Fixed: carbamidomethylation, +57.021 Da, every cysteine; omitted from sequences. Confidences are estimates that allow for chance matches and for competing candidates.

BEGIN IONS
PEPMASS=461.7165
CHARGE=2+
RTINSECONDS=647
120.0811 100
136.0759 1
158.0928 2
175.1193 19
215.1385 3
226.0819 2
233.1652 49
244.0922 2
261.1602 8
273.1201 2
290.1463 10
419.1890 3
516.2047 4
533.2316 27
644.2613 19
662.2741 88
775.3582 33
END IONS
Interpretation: FLENEDR (prob. 0.99)
Molecular formula: C39H59N11O15
Error: -0.8 ppm
Matched intensity: 99%
From protein: Alpha-1-antitrypsin (SERPINA1, P01009)
Protein positions: 299-305
Measured neutral mass: 921.418 Da
Order not fixed by the main ion series: none
Fragment assignments:
| m/z | ion |
|---|---|
| 120.0811 | F immonium |
| 662.2741 | y5+ |
| 233.1652 | a2+ |
| 775.3582 | y6+ |
| 533.2316 | y4+ |
| 644.2613 | y5-H2O+ |
| 175.1193 | y1+ |
| 290.1463 | y2+ |
| 261.1602 | b2+ |
| 516.2047 | y4-NH3+ |
| 419.1890 | y3+ |
| 158.0928 | y1-NH3+ |
| 244.0922 | int EN |
| 273.1201 | y2-NH3+ |
| 226.0819 | int EN-H2O |

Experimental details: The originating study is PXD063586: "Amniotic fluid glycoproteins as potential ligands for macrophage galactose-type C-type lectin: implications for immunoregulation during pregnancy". This sample is of Homo sapiens origin. Experimental condition: material: amniotic fluid. Proteins were digested with trypsin. MS instrument: Orbitrap Exploris 480.